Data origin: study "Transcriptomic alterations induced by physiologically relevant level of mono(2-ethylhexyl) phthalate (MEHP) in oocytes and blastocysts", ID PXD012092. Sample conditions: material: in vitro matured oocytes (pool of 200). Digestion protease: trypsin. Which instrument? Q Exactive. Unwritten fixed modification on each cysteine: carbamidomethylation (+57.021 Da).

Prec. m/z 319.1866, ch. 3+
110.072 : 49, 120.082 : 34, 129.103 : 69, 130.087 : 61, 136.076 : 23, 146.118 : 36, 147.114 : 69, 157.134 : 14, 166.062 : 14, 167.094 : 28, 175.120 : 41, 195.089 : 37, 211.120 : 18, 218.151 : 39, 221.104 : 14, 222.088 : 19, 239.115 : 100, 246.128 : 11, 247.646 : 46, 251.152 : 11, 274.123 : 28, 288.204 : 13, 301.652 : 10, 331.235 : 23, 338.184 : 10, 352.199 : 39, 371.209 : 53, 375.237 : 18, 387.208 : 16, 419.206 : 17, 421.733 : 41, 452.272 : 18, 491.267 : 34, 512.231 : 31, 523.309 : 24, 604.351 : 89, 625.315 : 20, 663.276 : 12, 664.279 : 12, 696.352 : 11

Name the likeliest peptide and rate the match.
LTHLCLAK
ID confidence: very strong

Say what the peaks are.
147.114,y1
218.151,y2
331.235,y3
491.267,y4
604.351,y5
371.209,y6²⁺
421.733,y7²⁺
352.199,b3
625.315,b5
129.103,y1-H2O
130.087,y1-NH3
211.120,int TH-CO
221.104,int TH-H2O
239.115,int TH
246.128,int LC-CO
251.152,int HL
274.123,int LC
387.208,int LCL
512.231,int THLC
110.072,imm H

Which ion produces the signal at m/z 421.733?
The ion y7²⁺ accounts for m/z 421.733: the last 7 residues (THLCLAK), charge 2+.